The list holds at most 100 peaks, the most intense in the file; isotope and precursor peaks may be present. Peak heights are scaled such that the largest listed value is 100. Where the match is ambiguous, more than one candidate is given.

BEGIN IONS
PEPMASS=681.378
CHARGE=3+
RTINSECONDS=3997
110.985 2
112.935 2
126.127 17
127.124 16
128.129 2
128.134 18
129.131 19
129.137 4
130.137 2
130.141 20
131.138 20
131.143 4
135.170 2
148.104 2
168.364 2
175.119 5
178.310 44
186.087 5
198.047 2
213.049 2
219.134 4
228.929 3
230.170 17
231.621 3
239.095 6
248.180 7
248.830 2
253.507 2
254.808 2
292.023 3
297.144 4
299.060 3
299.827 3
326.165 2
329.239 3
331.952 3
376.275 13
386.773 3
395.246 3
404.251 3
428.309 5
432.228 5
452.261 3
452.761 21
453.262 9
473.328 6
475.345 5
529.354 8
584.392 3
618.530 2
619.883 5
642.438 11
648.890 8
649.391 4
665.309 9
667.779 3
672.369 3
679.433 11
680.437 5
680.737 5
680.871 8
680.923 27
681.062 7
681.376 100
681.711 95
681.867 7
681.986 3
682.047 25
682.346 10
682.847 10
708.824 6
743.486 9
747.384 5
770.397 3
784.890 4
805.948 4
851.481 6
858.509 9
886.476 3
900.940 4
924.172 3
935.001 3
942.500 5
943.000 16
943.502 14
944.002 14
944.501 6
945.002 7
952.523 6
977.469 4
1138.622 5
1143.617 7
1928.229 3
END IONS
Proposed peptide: (+229.16)-SDK(+229.16)DWTGDGFVK(+229.16) (prob. 0.99)
Modified residues: a TMT 6/10/11-plex tag on the N-terminus, a TMT 6/10/11-plex tag on K3 and a TMT 6/10/11-plex tag on K12
Backbone bonds with an ion: 8 of 11
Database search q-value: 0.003
Stretches of unproven order: S1-D2, G7-D8, G9-F10
Annotated peaks: y1 (376.275); y2 (475.345); y4 (679.433); y6 (851.481); y7 (952.523); y10^2 (805.948); b2 (432.228); b3^2 (395.246); b4^2 (452.761); precursor^3 (681.376); tag ion (230.170); reporter (126.127); reporter (127.124); reporter (128.129); reporter (128.134); reporter (129.131); reporter (129.137); reporter (130.137); reporter (130.141); reporter (131.138); reporter (131.143); b4^2 M+1 (453.262); y4 M+1 (680.437); precursor^3 M+1 (681.711); precursor^3 M+2 (682.047)

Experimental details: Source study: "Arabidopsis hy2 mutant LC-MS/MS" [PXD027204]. The origin of the sample is Arabidopsis thaliana. Sample conditions: strain: Col-4; material: seedlings; genotype: wild type; medium: half-strength Murashige and Skoog, 1% sucrose, agar; fraction: 5. Protease for the digest: trypsin. Mass spectrometer: Orbitrap Fusion Lumos. Fragmentation method: HCD.